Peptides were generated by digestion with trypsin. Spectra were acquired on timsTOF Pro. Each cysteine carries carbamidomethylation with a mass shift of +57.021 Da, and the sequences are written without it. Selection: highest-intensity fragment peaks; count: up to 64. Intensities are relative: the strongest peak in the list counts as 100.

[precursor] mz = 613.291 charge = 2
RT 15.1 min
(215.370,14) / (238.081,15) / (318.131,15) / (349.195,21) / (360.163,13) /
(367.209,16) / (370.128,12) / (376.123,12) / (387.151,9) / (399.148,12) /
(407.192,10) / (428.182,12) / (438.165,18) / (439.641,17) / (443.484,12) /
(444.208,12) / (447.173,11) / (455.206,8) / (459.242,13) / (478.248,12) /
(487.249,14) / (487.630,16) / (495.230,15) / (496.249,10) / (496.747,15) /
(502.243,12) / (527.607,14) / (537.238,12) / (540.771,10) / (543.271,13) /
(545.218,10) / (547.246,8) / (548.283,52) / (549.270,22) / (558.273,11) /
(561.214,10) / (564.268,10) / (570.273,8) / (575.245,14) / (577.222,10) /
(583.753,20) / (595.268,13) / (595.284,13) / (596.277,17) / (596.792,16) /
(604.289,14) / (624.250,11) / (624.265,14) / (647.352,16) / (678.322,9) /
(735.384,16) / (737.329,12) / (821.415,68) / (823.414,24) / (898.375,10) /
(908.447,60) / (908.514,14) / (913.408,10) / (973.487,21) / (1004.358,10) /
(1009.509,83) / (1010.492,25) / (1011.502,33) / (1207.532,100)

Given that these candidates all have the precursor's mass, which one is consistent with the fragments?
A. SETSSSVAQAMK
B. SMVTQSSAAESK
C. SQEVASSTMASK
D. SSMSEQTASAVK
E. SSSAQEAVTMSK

The answer is A, SETSSSVAQAMK.

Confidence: 99%
Marked peaks:
318.131 b3
349.195 y3
387.151 b4-H2O
496.249 y10-H2O²⁺
548.283 y5
561.214 b6-H2O
604.289 precursor-H2O²⁺
647.352 y6
821.415 y8
908.447 y9
1009.509 y10